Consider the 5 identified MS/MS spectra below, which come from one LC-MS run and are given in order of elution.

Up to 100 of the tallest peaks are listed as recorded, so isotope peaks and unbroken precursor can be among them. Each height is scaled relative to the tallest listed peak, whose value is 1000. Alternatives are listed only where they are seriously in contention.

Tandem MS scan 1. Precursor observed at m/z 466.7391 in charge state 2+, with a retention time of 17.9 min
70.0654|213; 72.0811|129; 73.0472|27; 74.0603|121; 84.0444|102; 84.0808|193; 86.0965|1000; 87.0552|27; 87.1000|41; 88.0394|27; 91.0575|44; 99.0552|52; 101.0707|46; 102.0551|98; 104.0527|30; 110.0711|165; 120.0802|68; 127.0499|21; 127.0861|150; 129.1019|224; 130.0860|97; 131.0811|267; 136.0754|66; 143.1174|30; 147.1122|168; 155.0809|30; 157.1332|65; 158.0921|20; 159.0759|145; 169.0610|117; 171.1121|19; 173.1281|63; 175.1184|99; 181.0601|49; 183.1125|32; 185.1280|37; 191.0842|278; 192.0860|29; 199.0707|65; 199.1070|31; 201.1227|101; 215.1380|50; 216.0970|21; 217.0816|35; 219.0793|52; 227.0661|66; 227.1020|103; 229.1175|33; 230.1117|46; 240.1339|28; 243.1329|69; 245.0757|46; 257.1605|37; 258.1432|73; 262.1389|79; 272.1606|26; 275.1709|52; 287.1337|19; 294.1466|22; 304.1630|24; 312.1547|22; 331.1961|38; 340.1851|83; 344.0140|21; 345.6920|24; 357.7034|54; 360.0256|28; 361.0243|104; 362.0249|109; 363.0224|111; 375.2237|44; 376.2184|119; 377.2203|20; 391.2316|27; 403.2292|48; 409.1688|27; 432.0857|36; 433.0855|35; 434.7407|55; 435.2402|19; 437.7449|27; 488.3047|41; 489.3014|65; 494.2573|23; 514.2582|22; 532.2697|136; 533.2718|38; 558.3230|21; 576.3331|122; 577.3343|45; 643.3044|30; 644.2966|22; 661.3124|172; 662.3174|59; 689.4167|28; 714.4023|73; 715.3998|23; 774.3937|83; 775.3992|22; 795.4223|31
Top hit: SALEEVER, very high, 99%
Interpreted peaks: 72.08 -> V immonium, 84.04 -> E-H2O immonium, 86.10 -> L/I immonium, 87.10 -> L/I immonium 13C, 102.06 -> E immonium, 131.08 -> a2, 158.09 -> y1-NH3, 159.08 -> b2, 175.12 -> y1, 272.16 -> b3, 287.13 -> y2-NH3, 304.16 -> y2, 403.23 -> y3, 514.26 -> y4-H2O, 532.27 -> y4, 533.27 -> y4 13C, 643.30 -> y5-H2O, 661.31 -> y5, 662.32 -> y5 13C, 774.39 -> y6, 775.40 -> y6 13C

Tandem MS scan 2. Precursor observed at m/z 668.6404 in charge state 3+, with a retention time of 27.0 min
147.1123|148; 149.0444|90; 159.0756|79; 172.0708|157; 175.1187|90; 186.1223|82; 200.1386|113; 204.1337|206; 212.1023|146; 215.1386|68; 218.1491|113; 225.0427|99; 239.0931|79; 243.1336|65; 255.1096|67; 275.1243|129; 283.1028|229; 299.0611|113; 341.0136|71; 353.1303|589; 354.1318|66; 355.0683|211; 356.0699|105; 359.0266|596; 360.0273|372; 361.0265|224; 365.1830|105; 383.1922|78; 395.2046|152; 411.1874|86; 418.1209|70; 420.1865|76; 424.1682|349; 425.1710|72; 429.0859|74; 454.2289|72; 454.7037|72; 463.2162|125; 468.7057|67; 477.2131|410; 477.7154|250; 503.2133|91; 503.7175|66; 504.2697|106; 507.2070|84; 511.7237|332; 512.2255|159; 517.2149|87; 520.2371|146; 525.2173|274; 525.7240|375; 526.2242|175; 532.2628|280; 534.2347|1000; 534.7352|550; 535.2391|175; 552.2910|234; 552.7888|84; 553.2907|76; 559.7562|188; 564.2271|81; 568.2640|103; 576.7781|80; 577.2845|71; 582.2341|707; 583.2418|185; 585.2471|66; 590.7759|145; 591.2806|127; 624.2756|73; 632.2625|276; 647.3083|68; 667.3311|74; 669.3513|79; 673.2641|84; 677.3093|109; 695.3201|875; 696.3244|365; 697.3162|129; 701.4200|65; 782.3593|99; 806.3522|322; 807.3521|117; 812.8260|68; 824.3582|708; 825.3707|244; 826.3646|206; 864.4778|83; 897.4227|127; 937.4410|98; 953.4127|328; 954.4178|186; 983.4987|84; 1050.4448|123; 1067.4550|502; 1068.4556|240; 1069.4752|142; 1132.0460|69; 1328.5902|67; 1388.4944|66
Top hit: TGVHHYSGNNIELGTAC[+45.9877]GK, high, 90%
Interpreted peaks: 147.11 -> y1, 159.08 -> b2, 172.07 -> internal-GN, 186.12 -> y2-H2O, 204.13 -> y2, 215.14 -> internal-IE-CO, 243.13 -> internal-IE, 275.12 -> internal-HH, 283.10 -> y6-NH3²⁺, 353.13 -> y3, 354.13 -> y3 13C, 395.20 -> b4, 411.19 -> b8-H2O²⁺, 420.19 -> b8²⁺, 424.17 -> y4, 425.17 -> y4 13C, 468.71 -> b9-NH3²⁺, 477.21 -> b9²⁺, 477.72 -> b9²⁺ 13C, 504.27 -> a5, 507.21 -> y5-H2O, 525.22 -> y5, 525.72 -> b10-NH3²⁺, 526.22 -> b10-NH3²⁺ 13C, 532.26 -> b5, 534.23 -> b10²⁺, 534.74 -> b10²⁺ 13C, 535.24 -> b10²⁺ 13C2, 564.23 -> y6-H2O, 582.23 -> y6, 583.24 -> y6 13C, 590.78 -> b11²⁺, 591.28 -> b11²⁺ 13C, 667.33 -> a6, 677.31 -> b6-H2O, 695.32 -> b6, 696.32 -> b6 13C, 782.36 -> b7, 806.35 -> y8-H2O, 807.35 -> y8-H2O 13C, 824.36 -> y8, 937.44 -> y9, 953.41 -> b9, 954.42 -> b9 13C, 1050.44 -> b10-NH3, 1067.46 -> b10, 1068.46 -> b10 13C

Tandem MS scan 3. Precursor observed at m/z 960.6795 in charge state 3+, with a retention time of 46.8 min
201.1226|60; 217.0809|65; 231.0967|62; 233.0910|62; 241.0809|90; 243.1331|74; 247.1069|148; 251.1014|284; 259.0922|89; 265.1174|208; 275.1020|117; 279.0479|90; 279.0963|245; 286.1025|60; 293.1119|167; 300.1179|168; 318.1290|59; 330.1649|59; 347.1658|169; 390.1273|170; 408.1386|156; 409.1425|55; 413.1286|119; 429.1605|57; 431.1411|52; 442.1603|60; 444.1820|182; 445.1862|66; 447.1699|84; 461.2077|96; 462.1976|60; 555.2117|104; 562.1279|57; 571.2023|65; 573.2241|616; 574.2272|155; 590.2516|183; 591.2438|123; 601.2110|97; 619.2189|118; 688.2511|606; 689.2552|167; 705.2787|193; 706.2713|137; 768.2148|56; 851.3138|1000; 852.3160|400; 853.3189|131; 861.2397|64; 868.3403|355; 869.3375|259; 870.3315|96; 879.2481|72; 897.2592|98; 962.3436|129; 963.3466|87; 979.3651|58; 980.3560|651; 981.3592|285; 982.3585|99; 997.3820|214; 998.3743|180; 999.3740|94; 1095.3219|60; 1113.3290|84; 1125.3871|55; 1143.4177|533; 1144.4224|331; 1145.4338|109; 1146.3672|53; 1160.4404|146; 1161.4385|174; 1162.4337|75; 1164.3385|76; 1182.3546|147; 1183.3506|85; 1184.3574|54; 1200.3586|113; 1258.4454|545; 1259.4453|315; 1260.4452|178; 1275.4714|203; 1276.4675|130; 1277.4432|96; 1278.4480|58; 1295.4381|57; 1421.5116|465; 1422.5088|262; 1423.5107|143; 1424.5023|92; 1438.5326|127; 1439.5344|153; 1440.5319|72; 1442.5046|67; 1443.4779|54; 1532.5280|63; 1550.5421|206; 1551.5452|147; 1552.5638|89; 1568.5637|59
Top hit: STEEGDC[+45.9877]ETDSLEYDYEYDENGDR, high, 90%
Interpreted peaks: 201.12 -> internal-SL, 217.08 -> internal-TD, 231.10 -> internal-TE, 241.08 -> internal-EE-H2O, 243.13 -> internal-LE, 251.10 -> internal-YD-CO, 259.09 -> internal-EE, 265.12 -> internal-EY-CO, 275.10 -> internal-EY-H2O, 279.05 -> internal-C[+45.9877]E, 279.10 -> internal-YD, 293.11 -> internal-EY, 300.12 -> b3-H2O, 318.13 -> b3, 330.16 -> internal-SLE, 347.17 -> y3, 390.13 -> internal-EYD-H2O, 408.14 -> internal-EYD, 409.14 -> internal-EYD 13C, 429.16 -> b4-H2O, 431.14 -> internal-EEGD, 442.16 -> internal-YDY, 444.18 -> y4-NH3, 445.19 -> y4-NH3 13C, 447.17 -> b4, 461.21 -> y4, 571.20 -> internal-EYDY, 573.22 -> y5-NH3, 574.23 -> y5-NH3 13C, 590.25 -> y5, 601.21 -> b6-H2O, 619.22 -> b6, 688.25 -> y6-NH3, 689.26 -> y6-NH3 13C, 705.28 -> y6, 768.21 -> b7, 851.31 -> y7-NH3, 852.32 -> y7-NH3 13C, 853.32 -> y7-NH3 13C2, 868.34 -> y7, 869.34 -> y7 13C, 879.25 -> b8-H2O, 897.26 -> b8, 979.37 -> y8-H2O, 980.36 -> y8-NH3, 981.36 -> y8-NH3 13C, 982.36 -> y8-NH3 13C2, 997.38 -> y8, 1095.32 -> b10-H2O, 1113.33 -> b10, 1143.42 -> y9-NH3, 1144.42 -> y9-NH3 13C, 1145.43 -> y9-NH3 13C2, 1160.44 -> y9, 1161.44 -> y9 13C, 1162.43 -> y9 13C2, 1182.35 -> b11-H2O, 1183.35 -> b11-H2O 13C, 1184.36 -> b11-H2O 13C2, 1200.36 -> b11, 1258.45 -> y10-NH3, 1259.45 -> y10-NH3 13C, 1260.45 -> y10-NH3 13C2, 1275.47 -> y10, 1276.47 -> y10 13C, 1295.44 -> b12-H2O, 1421.51 -> y11-NH3, 1422.51 -> y11-NH3 13C, 1423.51 -> y11-NH3 13C2, 1424.50 -> y11-NH3 13C3, 1438.53 -> y11, 1439.53 -> y11 13C, 1440.53 -> y11 13C2, 1550.54 -> y12-NH3, 1551.55 -> y12-NH3 13C

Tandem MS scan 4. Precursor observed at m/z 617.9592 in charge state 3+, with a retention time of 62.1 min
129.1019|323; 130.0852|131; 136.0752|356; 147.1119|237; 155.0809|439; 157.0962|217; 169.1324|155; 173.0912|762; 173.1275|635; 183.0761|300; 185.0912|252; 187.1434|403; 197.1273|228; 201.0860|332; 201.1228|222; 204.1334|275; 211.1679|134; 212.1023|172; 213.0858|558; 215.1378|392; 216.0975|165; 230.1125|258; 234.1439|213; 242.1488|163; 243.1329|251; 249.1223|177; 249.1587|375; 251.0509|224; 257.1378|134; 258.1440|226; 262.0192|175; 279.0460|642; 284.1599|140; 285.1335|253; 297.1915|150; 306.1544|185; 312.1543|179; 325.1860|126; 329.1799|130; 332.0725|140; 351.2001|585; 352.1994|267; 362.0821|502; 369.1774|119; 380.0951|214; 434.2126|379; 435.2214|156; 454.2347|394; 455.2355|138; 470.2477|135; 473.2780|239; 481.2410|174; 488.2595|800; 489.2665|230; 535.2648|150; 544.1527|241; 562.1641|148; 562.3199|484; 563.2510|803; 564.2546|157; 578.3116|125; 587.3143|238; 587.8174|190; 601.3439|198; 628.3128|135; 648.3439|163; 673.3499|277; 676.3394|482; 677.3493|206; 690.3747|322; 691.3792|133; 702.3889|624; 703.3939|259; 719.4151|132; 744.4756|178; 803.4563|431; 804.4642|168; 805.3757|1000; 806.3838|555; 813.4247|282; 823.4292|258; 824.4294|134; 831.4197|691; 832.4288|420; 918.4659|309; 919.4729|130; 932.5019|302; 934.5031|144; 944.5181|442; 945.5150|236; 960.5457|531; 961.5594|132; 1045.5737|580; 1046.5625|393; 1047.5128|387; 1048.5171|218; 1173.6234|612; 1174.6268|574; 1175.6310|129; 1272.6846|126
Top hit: EAC[+45.9877]ETVGATLETLHFGK, high, 90%
Interpreted peaks: 129.10 -> y1-H2O, 130.09 -> y1-NH3, 147.11 -> y1, 173.09 -> a2, 183.08 -> b2-H2O, 201.09 -> b2, 204.13 -> y2, 212.10 -> internal-GAT-H2O, 230.11 -> internal-GAT, 258.14 -> internal-TVG, 329.18 -> internal-TVGA, 332.07 -> b3-H2O, 351.20 -> y3, 352.20 -> internal-TLH, 362.08 -> internal-C[+45.9877]ET-H2O, 380.10 -> internal-C[+45.9877]ET, 455.24 -> internal-LHFG, 470.25 -> y4-H2O, 481.24 -> internal-ETLH, 488.26 -> y4, 489.27 -> y4 13C, 562.16 -> b5-H2O, 578.31 -> y11-H2O²⁺, 587.31 -> y11²⁺, 587.82 -> y11²⁺ 13C, 601.34 -> y5, 702.39 -> y6, 703.39 -> y6 13C, 813.42 -> y7-H2O, 944.52 -> y8, 945.52 -> y8 13C, 1045.57 -> y9, 1173.62 -> y11, 1174.63 -> y11 13C, 1175.63 -> y11 13C2, 1272.68 -> y12

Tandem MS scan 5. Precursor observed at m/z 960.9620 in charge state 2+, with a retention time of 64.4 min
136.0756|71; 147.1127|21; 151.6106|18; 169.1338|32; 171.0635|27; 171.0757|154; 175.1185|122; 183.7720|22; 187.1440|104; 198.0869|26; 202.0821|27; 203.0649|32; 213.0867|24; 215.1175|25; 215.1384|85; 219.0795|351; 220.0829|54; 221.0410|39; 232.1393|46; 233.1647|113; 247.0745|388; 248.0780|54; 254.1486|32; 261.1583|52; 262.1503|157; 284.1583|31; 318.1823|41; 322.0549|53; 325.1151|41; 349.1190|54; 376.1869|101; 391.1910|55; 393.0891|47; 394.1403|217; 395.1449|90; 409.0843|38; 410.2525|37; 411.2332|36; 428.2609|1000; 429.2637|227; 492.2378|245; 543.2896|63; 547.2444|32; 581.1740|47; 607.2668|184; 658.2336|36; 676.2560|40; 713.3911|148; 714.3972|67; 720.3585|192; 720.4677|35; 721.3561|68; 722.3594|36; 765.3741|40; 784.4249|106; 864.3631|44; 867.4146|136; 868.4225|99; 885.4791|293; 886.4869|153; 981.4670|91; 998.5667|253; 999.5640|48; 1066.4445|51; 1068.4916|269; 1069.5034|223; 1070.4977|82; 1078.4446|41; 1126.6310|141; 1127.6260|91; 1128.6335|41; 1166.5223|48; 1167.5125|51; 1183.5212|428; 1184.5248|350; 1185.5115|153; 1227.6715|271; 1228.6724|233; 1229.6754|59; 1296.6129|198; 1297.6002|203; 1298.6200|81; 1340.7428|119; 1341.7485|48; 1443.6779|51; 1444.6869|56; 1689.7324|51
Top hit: AC[+45.9877]GDSTLTQITAGLDPVGR, high, 90%
Interpreted peaks: 175.12 -> y1, 215.12 -> y2-NH3, 221.04 -> b2, 232.14 -> y2, 254.15 -> internal-PVG, 322.05 -> internal-C[+45.9877]GD, 393.09 -> b4, 409.08 -> internal-C[+45.9877]GDS, 410.25 -> y4-H2O, 411.23 -> y4-NH3, 428.26 -> y4, 429.26 -> y4 13C, 543.29 -> y5, 581.17 -> b6, 676.26 -> b7-H2O, 713.39 -> y7, 714.40 -> y7 13C, 784.42 -> y8, 885.48 -> y9, 886.49 -> y9 13C, 998.57 -> y10, 999.56 -> y10 13C, 1126.63 -> y11, 1127.63 -> y11 13C, 1128.63 -> y11 13C2, 1227.67 -> y12, 1228.67 -> y12 13C, 1229.68 -> y12 13C2, 1340.74 -> y13, 1341.75 -> y13 13C

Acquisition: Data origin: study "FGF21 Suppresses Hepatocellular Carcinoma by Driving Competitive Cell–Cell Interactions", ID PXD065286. organism=Canis lupus familiaris. Recorded for this sample: strain: MDCK; material: cells; genotype: FLAG-tagged ASK1 stable expression with tetracycline-inducible Scrib shRNA; extract: biotin switch, anti-FLAG immunoprecipitation of ASK1, trypsin digest. Protease: trypsin. These spectra were measured on Q Exactive.